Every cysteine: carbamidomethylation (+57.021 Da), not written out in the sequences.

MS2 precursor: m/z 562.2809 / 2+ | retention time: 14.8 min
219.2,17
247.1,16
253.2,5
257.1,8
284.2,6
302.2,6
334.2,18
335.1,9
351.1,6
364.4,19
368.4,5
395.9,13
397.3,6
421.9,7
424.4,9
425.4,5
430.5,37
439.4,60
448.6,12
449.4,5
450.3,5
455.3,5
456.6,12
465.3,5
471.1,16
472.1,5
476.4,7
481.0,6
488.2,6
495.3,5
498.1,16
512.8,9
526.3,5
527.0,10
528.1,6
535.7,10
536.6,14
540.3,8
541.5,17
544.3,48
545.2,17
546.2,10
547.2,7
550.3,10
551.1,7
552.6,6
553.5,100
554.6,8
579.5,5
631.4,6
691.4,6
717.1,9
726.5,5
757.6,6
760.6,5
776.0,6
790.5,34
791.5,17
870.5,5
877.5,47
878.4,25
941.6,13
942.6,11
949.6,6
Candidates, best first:
1. VFSPDQFQR	secure, 99%
Modified residues: none | Chemical formula: C51H74N14O15 | Share of listed intensity explained: 46% | Source protein: Protein-L-histidine N-pros-methyltransferase (METTL9, Q9H1A3) | Species: Homo sapiens | Measured neutral mass: 1122.547 Da
Assignments: y6 = 790.5, y6^2 = 395.9, y7 = 877.5, y7^2 = 439.4, y8^2 = 512.8, b2 = 247.1, b3 = 334.2, b8 = 949.6, y7-H2O^2 = 430.5, a2 = 219.2, precursor-H2O^2 = 553.5, y6 iso1 = 791.5, y7 iso1 = 878.4

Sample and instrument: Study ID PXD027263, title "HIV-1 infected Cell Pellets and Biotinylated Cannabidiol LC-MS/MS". The analysed material came from Homo sapiens. Sample details: strain: U1 (HIV-1 infected promonocytic cell line); material: cell lysate, PMA-differentiated monocyte-derived macrophages; treatment: biotinylated cannabidiol bait; extract: streptavidin pull-down, low salt wash (TNE50 + 0.1% NP40). Protease for the digest: trypsin. Spectra from Orbitrap Fusion, fragmentation method CID. Fragment masses are of low resolution, good to about 0.5 m/z.